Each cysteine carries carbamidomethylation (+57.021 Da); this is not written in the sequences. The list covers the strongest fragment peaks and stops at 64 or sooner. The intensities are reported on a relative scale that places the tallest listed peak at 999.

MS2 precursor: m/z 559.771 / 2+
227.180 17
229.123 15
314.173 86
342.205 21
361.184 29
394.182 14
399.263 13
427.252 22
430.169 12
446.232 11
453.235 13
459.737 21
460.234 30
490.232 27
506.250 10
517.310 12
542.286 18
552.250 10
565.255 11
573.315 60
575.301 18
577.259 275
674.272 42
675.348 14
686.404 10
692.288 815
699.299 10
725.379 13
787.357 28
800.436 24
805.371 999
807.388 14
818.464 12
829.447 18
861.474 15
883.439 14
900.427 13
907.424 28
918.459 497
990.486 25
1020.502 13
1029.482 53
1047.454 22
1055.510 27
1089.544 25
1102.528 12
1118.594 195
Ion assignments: y7+ at 805.371; y6+ at 692.288; y8+ at 918.459; y5+ at 577.259; b3+ at 314.173; y9-H2O+ at 1029.482; y6-H2O+ at 674.272; y3+ at 361.184; y7-H2O+ at 787.357; y4+ at 490.232; b4+ at 427.252; y8++ at 459.737; ILD internal at 342.205; b5+ at 542.286; y7-H2O++ at 394.182; a4+ at 399.263
Top hit: AEILDSEGER [99%]
Modified residues: none; Chemical formula: C45H75N13O20; Intensity explained: 80%; Cleavages seen: 6 of 9; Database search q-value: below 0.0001; Measured neutral mass: 1117.527 Da

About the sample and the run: The sample derives from Phytophthora nicotianae. Recorded for this sample: material: zoospore flagella membrane fraction; time: zoospore stage; medium: V8 liquid medium, then 2% water agar for 7 days, zoospores released in water; extract: membrane-enriched (Mem-PER), SDS-PAGE gel band in-gel tryptic digest. For digestion, trypsin was used. Note that the instrument was timsTOF Pro.